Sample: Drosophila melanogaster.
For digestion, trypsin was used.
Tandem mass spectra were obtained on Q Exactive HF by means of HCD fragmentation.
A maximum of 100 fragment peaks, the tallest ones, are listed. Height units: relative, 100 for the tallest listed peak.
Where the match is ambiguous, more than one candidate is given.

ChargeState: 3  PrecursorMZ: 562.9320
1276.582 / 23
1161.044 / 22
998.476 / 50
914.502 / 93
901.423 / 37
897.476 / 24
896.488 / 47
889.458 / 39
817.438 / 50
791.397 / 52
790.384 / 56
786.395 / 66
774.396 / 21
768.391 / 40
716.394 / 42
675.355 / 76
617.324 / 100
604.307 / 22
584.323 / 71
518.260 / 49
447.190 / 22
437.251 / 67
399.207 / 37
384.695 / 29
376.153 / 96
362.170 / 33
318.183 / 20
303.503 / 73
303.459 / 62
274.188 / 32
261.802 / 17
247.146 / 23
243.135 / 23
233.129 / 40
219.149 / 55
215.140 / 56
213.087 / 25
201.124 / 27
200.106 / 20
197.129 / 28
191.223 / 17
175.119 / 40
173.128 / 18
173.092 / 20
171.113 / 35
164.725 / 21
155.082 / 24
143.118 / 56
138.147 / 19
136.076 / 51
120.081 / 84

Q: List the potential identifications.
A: ELAPYDPDW(+15.99)FYVR, 0.90

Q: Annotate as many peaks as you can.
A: 120.081 imm(F) | 136.076 imm(Y) | 175.119 y1 | 215.140 a2 | 243.135 b2 | 274.188 y2 | 376.153 int PYD | 437.251 y3 | 447.190 int APYD | 584.323 y4 | 786.395 y5 | 901.423 y6 | 998.476 y7

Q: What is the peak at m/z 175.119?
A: m/z 175.119 corresponds to y1, i.e. the last residue (R), charge 1+.

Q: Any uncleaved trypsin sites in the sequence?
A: None present.